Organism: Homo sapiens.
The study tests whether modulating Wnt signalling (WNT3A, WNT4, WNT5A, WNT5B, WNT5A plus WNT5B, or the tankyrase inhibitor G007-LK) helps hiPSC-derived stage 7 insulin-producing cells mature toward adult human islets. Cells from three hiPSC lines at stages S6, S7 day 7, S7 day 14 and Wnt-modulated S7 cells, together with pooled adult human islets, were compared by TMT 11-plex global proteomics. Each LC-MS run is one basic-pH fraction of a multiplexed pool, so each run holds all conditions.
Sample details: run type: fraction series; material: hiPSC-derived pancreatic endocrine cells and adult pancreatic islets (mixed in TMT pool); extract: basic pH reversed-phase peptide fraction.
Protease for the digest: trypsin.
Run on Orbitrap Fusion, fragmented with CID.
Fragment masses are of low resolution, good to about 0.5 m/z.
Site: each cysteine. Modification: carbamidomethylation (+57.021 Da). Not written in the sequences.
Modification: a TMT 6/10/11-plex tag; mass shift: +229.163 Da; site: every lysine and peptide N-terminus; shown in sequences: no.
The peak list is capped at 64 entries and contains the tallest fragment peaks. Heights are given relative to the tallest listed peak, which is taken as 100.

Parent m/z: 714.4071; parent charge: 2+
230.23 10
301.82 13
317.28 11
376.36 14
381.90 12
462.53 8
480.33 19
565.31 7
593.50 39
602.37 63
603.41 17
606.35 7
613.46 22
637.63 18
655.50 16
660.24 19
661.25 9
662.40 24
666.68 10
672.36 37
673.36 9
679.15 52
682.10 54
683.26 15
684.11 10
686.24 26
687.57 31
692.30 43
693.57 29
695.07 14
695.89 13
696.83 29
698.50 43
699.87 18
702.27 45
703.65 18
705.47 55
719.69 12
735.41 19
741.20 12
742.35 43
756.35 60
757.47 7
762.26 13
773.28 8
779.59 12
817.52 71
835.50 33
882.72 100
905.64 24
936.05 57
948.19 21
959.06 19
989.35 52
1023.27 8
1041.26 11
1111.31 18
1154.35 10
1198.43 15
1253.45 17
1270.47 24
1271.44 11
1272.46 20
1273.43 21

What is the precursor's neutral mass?
First m/z − 1.00728, then × 2: 1426.800 Da.

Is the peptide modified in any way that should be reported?
No reportable modification.

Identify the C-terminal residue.
Arginine (R)

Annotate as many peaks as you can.
b1: 317.28
b2: 480.33
a3: 565.31
b3: 593.50
y6: 672.36
y6 iso1: 673.36
prec-H2O++: 705.47
b4: 756.35
b4 iso1: 757.47
y7: 835.50
b7-H2O: 1023.27

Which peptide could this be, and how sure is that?
SYLYPSTLVR, very high